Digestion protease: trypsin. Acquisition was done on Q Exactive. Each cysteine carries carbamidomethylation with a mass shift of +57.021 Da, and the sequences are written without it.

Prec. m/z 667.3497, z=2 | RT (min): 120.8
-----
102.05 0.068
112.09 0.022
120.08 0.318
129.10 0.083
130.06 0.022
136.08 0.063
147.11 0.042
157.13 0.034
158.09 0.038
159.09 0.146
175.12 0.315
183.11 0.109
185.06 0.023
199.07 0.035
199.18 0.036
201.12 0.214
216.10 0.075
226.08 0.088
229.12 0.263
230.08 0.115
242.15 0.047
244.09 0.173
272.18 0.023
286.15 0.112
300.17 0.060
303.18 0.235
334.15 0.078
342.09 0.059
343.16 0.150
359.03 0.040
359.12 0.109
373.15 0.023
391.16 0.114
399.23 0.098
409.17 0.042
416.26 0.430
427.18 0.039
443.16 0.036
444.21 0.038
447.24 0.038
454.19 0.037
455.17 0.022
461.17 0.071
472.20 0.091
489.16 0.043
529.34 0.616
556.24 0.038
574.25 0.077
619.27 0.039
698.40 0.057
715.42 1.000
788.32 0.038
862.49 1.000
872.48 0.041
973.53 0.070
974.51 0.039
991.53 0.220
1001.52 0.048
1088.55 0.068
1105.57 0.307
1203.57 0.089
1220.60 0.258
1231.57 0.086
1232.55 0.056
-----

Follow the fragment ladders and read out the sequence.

Converting the precursor at m/z 667.3497 (2+) to neutral mass gives 1332.685 Da.

Beginning at water plus a proton (19.018), read the y ions from the C-terminus:
y1 175.12: +156.10 = R
y2 303.18: +128.06 = Q
y3 416.26: +113.08 = L/I
y4 529.34: +113.08 = L/I
y5 715.42: +186.08 = W
y6 862.49: +147.07 = F
y7 991.53: +129.04 = E
y8 1105.57: +114.04 = N
y9 1220.60: +115.03 = D
Delta mass, final y ion to intact peptide (MH+): 113.09 = L/I

From the N-terminus, the b series, with one proton (1.007) as its origin:
b2 229.12: +228.11 = perhaps D + L/I, or E + V, or M + P (order unknown)
b3 343.16: +114.04 = N
b4 472.20: +129.04 = E
b5 619.27: +147.07 = F

The match is LDNEFWLLQR (calculated mass 1332.683 Da). The masses do not tell L from I, so that choice is not read from the ladders.

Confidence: firm
Interpreted peaks:
m/z 715.42: y5
m/z 862.49: y6
m/z 529.34: y4
m/z 416.26: y3
m/z 120.08: imm F
m/z 175.12: y1
m/z 1105.57: y8
m/z 229.12: b2
m/z 1220.60: y9
m/z 303.18: y2
m/z 991.53: y7
m/z 201.12: a2
m/z 244.09: int(NE)
m/z 343.16: b3
m/z 159.09: imm W
m/z 230.08: int(DN)
m/z 391.16: int(NEF)
m/z 286.15: y2-NH3
m/z 359.12: int(DNE)
m/z 399.23: y3-NH3
m/z 472.20: b4
m/z 1203.57: y9-NH3
m/z 226.08: int(NE-H2O)
m/z 334.15: int(FW)
m/z 216.10: int(NE-CO)
m/z 973.53: y7-H2O
m/z 1088.55: y8-NH3
m/z 102.05: imm E
m/z 300.17: int(WL)
m/z 698.40: y5-NH3
m/z 242.15: int(LQ)
m/z 974.51: y7-NH3
m/z 619.27: b5
m/z 158.09: y1-NH3
m/z 788.32: b6-NH3
m/z 444.21: a4
m/z 447.24: int(FWL)
m/z 454.19: b4-H2O
m/z 373.15: int(NEF-H2O)
m/z 272.18: int(WL-CO)
m/z 455.17: b4-NH3
m/z 112.09: imm R-NH3